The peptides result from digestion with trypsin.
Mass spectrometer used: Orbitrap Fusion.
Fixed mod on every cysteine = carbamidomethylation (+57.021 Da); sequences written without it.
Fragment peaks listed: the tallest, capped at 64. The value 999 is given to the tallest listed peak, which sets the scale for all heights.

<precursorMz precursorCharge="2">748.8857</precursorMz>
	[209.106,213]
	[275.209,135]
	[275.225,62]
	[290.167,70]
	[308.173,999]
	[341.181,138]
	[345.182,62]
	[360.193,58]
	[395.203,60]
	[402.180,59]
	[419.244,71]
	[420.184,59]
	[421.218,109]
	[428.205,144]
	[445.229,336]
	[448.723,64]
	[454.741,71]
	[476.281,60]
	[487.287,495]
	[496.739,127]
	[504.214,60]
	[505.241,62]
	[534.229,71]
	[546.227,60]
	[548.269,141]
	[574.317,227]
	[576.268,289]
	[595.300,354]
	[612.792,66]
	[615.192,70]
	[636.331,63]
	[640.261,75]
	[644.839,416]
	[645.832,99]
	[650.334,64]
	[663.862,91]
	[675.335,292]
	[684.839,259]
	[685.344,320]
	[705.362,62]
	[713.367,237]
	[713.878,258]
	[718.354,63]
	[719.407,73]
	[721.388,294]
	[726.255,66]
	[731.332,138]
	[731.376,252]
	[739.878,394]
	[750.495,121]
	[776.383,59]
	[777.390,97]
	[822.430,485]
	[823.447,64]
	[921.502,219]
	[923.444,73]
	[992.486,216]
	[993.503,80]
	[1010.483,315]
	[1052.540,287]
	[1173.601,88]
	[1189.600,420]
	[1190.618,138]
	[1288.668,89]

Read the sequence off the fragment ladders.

The uncharged mass of the precursor at m/z 748.8857 (2+) is 1495.757 Da.

y ions in order from the C-terminus, measured from water plus a proton (19.018):
y2 275.209: +256.191 = possibly K + K
y4 487.287: +212.078 = possibly D + P
y5 574.317: +87.030 = S
y6 721.388: +147.071 = F
y7 822.430: +101.042 = T
y8 921.502: +99.072 = V
y9 1052.540: +131.038 = M
y10 1189.600: +137.060 = H
y11 1288.668: +99.068 = V
Remainder from the last y ion to MH+: 208.10 = possibly A + H

b series, read from the N-terminus, starting from a proton (1.007):
b2 209.106: +208.099 = possibly A + H
b3 308.173: +99.067 = V
b4 445.229: +137.056 = H
b5 576.268: +131.039 = M
b6 675.335: +99.067 = V
b7 776.383: +101.048 = T
b8 923.444: +147.061 = F
b9 1010.483: +87.039 = S

From these steps alone: (208.099 Da)VHMVTFS(212.078 Da)(256.191 Da).

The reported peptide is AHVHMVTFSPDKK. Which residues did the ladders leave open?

AH weighs 208.096, for the gap of 208.099.
PD weighs 212.080, for the gap of 212.078.
KK weighs 256.190, for the gap of 256.191.
Whole peptide: calculated 1495.761 Da, measured 1495.757.

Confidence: very strong, 99%
Peak annotations: 209.106 b2, 275.209 y2, 308.173 b3, 341.181 int. PDK, 445.229 b4, 487.287 y4, 496.739 b9-H2O++, 574.317 y5, 576.268 b5, 595.300 y10++, 636.331 y11-NH3++, 644.839 y11++, 675.335 b6, 713.367 y12++, 721.388 y6, 739.878 prec-H2O++, 776.383 b7, 822.430 y7, 921.502 y8, 923.444 b8, 992.486 b9-H2O, 1010.483 b9, 1052.540 y9, 1189.600 y10, 1288.668 y11